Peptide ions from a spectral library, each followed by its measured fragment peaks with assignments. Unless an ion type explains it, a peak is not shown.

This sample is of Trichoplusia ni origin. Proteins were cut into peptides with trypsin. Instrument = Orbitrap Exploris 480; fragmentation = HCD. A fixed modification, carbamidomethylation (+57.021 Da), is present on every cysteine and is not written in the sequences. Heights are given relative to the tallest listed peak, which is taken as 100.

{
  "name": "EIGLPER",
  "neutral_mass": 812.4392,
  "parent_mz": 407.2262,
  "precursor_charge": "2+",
  "mz": [143.119,171.114,175.120,199.109,215.140,225.125,227.104,243.136,282.147,287.138,300.158,304.165,383.206,384.190,401.217,514.302,571.324],
  "intensity": [14.9,1.8,31.4,2.0,53.2,9.4,4.6,2.9,3.7,2.3,1.5,4.7,3.8,16.3,100.0,4.2,89.6],
  "assignment": ["internal IG-CO","internal IG","y1","internal PE-CO","a2","b2-H2O","internal PE","b2","b3-H2O","y2-NH3","b3","y2","y3-H2O","y3-NH3","y3","y4","y5"]
}
Match confidence: 0.99

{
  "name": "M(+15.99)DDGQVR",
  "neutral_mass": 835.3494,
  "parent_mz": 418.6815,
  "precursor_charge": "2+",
  "mz": [158.093,175.120,199.073,245.060,263.072,274.189,314.101,385.221,386.684,410.171,442.244,459.271,557.272,574.298,689.324],
  "intensity": [8.6,57.2,12.9,7.4,9.3,36.3,6.9,9.0,44.3,15.8,7.2,100.0,7.6,61.7,52.9],
  "assignment": ["y1-NH3","y1","b2-CH4SO","b2-H2O","b2","y2","b3-CH4SO","y3-NH3","p-CH4SO(2+)","p-NH3(2+)","y4-NH3","y4","y5-NH3","y5","y6"]
}
Match confidence: 0.99

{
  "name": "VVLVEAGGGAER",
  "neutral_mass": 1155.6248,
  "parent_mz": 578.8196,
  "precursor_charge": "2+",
  "mz": [158.094,171.150,175.120,185.166,199.145,201.088,201.125,213.161,229.120,273.636,287.138,300.158,312.230,342.205,383.304,411.299,413.242,415.197,432.224,441.275,489.244,529.239,546.267,600.278,617.304,728.337,746.348,828.396,845.417,940.491,958.502,1057.569],
  "intensity": [1.3,54.3,10.5,27.5,75.4,1.6,3.0,19.8,5.9,1.1,1.3,1.5,37.3,4.3,3.3,2.5,2.9,2.5,3.2,3.0,6.7,2.3,37.5,2.5,53.6,9.0,100.0,1.1,62.9,1.0,61.1,4.1],
  "assignment": ["y1-NH3","a2","y1","internal VL-CO","b2","internal EA","internal VE-CO","internal VL","internal VE","y6(2+)","y2-NH3","internal VEA","b3","internal LVE","a4","b4","internal LVEA","y4-NH3","y4","internal VLVE","y5","y6-NH3","y6","y7-NH3","y7","y8-H2O","y8","y9-NH3","y9","y10-H2O","y10","y11"]
}
Match confidence: 0.99

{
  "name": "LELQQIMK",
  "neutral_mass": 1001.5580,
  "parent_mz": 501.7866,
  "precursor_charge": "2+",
  "mz": [129.103,130.087,147.114,214.157,215.140,225.125,242.151,243.135,257.126,278.155,370.210,373.192,391.240,483.296,499.254,519.299,584.346,594.329,612.339,630.333,647.359,760.443,871.476,889.485],
  "intensity": [10.3,10.9,21.2,5.2,100.0,5.7,23.7,63.1,10.5,22.2,44.0,2.6,18.2,13.8,8.6,20.9,2.8,4.0,9.6,18.1,22.0,74.3,7.7,41.3],
  "assignment": ["y1-H2O","y1-NH3","y1","internal LQ-CO","a2","b2-H2O","internal LQ","b2","internal QQ","y2","internal LQQ","internal QIM","y3","internal LQQI","internal ELQQ","y4","a5","b5-H2O","b5","y5-NH3","y5","y6","y7-H2O","y7"]
}
Match confidence: 0.99